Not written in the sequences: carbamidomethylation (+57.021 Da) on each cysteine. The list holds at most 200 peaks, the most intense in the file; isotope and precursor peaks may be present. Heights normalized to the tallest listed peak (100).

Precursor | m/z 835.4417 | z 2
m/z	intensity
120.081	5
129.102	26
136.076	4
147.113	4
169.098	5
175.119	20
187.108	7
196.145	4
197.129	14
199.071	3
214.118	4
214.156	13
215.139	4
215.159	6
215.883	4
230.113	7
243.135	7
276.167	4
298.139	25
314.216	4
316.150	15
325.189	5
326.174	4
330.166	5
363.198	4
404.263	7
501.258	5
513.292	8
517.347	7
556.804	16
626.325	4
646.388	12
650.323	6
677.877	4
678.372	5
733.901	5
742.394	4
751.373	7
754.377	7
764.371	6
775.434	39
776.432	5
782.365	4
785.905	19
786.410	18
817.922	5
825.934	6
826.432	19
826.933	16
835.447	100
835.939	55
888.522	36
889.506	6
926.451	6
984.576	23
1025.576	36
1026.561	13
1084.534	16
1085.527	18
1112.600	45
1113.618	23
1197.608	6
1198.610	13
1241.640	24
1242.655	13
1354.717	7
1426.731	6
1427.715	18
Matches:
1. VSELESHIEELKTR - confident
Precursor error: +0.3 ppm; Bonds covered: 13 of 13; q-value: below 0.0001; From protein: Uncharacterized protein (DPMN_088340, A0A9D4QX75); Location: 703-716; Neutral mass: 1668.869 Da
Annotated peaks: 835.45 [parent^2], 1112.60 [y9], 775.43 [y6], 888.52 [y7], 1025.58 [y8], 298.14 [b3-H2O], 1241.64 [y10], 175.12 [y1], 826.43 [parent-H2O^2], 785.91 [y13^2], 786.41 [y13^2 M+1], 556.80 [y9^2], 826.93 [parent-H2O^2 M+1], 316.15 [b3], 646.39 [y5], 513.29 [y8^2], 243.14 [int EL], 187.11 [b2], 754.38 [a7], 517.35 [y4], 404.26 [y3], 1354.72 [y11], 764.37 [b7-H2O], 776.43 [y6 M+1], 330.17 [int SEL], 169.10 [b2-H2O], 782.37 [b7], 677.88 [y11^2], 742.39 [y12^2], 215.14 [int EL-CO], 276.17 [y2]

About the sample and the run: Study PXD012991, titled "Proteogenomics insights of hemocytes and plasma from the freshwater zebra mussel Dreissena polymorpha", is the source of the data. Origin (species): Dreissena polymorpha. The protein sample was treated with trypsin for digestion. For these measurements the instrument was Q Exactive.